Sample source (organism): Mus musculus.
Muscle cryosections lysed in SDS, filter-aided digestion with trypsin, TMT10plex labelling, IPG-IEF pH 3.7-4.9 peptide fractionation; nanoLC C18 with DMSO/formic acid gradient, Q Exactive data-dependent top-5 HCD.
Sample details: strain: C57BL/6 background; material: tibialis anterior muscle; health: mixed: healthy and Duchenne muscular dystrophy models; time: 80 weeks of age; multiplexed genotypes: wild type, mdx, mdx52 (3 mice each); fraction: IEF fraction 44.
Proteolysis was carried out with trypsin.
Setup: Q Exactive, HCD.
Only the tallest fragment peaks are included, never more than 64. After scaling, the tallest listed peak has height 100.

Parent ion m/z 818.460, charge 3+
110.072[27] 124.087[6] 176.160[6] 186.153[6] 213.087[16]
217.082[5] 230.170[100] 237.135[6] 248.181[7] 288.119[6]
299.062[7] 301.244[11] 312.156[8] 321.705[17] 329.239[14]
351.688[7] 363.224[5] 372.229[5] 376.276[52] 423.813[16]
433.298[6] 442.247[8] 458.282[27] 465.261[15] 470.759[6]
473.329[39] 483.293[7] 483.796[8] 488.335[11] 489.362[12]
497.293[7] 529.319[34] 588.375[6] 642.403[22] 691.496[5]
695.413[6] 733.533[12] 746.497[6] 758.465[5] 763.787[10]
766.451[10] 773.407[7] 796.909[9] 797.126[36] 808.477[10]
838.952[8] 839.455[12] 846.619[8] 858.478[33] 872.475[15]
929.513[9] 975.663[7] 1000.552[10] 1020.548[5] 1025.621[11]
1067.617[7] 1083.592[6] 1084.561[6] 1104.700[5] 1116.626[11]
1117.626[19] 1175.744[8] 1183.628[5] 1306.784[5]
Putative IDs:
1. [TMT6plex]-K[Succinyl]AITDAAM[Oxidation]MAEELK[TMT6plex]K[TMT6plex], 80%
2. [TMT6plex]-K[Succinyl]AITDAAMM[Oxidation]AEELK[TMT6plex]K[TMT6plex], 10%
Fragment annotation under the best match: tag ion (230.170) | internal TDA (288.119) | b3^2+ (321.705) | b4-18^2+ (363.224) | b4^2+ (372.229) | y1 (376.276) | y3^2+ (423.813) | b1 (458.282) | b6^2+ (465.261) | y4^2+ (488.335) | b2 (529.319) | y6^2+ (588.375) | b3 (642.403) | y2 (733.533) | p-64^3+ (797.126) | y3 (846.619) | b5 (858.478) | b6 (929.513) | y4 (975.663) | b7 (1000.552) | b8-64 (1083.592) | y5 (1104.700) | y6 (1175.744) | y7 (1306.784)